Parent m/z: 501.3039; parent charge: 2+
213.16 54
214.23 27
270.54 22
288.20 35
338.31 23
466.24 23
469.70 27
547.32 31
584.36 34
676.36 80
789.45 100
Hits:
1) VLLEK[Lactyl]ATR, probability 40%
Neutral mass: 1000.593 Da
Annotated peaks: 213.16 = b2, 547.32 = y4, 676.36 = y5, 789.45 = y6

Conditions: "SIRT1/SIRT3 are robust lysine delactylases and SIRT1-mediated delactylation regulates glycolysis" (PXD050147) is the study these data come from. The sample is from Homo sapiens. The sample: strain: HepG2; material: cells; health: hepatoblastoma; genotype: wild type; extract: lysine lactylation peptide enrichment (pan anti-Kla). Protein cleavage by trypsin. Data were collected with HCD fragmentation on Q Exactive HF.